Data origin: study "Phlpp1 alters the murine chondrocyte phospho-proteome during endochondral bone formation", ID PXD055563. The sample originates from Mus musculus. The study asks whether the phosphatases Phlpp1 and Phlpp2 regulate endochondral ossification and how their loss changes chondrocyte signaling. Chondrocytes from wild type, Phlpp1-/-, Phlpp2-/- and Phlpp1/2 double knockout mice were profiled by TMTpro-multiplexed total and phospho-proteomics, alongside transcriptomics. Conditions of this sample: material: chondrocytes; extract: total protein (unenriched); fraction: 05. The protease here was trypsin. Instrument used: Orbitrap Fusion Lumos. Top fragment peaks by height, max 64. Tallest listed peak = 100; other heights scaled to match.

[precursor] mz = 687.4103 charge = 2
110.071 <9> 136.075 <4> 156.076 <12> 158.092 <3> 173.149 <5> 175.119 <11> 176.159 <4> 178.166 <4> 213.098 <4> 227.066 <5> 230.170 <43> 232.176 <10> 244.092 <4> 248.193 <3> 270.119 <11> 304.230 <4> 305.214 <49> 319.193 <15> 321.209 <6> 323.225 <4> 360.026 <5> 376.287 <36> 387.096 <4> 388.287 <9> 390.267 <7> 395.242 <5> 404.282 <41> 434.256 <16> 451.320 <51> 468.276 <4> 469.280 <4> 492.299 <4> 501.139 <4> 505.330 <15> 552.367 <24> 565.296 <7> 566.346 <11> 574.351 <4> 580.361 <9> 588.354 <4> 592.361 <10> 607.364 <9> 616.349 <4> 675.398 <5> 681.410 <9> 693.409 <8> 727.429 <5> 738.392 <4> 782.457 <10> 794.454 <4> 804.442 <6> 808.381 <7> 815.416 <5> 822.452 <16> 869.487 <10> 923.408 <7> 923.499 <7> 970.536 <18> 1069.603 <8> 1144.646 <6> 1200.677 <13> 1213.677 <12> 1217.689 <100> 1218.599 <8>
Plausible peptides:
* (tmtpro)-VTSTETK(tmtpro): 99%
Elemental formula: C47[13C]14H106N10[15N]4O20 | Theoretical neutral mass: 1372.8059 Da | Mass error: +0.1 ppm | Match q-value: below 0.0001 | From protein: E3 ubiquitin-protein ligase BRE1B (Rnf40, Q3U319) | Taxon: Mus musculus | Observed mass: 1372.806 Da | Order taken from the database: none
Matched peaks: y1 (451.320), y2 (552.367), y3 (681.410), y4 (782.457), y5 (869.487), y6 (970.536), b1 (404.282), b2 (505.330), b3 (592.361), b4 (693.409), b5 (822.452), b6 (923.499), b3-H2O (574.351), b4-H2O (675.398), b5-H2O (804.442), a1 (376.287), a5 (794.454), intact tag (305.214)